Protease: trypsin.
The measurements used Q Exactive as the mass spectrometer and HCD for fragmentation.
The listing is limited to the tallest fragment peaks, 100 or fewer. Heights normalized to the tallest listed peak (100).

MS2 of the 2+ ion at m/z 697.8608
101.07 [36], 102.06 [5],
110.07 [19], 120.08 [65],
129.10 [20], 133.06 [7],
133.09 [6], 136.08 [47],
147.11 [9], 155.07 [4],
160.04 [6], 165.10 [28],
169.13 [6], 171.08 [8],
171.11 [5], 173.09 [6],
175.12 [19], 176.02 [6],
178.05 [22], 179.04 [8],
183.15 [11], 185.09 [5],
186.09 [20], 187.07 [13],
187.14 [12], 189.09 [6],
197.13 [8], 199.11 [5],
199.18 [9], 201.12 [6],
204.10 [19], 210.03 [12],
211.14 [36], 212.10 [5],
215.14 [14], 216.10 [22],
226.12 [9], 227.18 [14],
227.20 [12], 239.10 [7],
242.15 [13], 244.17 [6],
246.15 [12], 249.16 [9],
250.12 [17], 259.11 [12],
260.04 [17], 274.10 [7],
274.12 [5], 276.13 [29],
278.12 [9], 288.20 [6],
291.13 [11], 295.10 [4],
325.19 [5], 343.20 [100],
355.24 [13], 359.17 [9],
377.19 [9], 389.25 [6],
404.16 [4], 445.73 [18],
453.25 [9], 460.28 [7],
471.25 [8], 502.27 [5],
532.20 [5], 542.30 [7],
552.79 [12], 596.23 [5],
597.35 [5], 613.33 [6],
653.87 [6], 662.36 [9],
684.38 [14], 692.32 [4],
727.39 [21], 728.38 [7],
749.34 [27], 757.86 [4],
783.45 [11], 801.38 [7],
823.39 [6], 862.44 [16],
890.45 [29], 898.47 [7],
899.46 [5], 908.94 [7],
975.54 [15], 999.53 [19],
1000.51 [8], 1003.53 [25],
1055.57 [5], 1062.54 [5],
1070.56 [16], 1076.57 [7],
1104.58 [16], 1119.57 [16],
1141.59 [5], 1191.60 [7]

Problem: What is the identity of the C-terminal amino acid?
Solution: G, that is, glycine.

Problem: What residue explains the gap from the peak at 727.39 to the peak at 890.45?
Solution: Measured gap 163.06 versus residue mass 163.06: a match to tyrosine (Y).

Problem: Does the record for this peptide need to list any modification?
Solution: Nope.

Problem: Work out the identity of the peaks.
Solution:
204.10	y2
291.13	y3
542.30	b5
727.39	b7
890.45	b8
445.73	b8++
1003.53	b9
502.27	b9++
1104.58	b10
552.79	b10++
186.09	y2-H2O
187.07	y2-NH3
274.10	y3-NH3
975.54	a9
101.07	immonium Q
136.08	immonium Y

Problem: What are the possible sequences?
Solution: RAQSVANYLTSQG
Confidence in the match: 99%

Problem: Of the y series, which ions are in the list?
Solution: y2 and y3.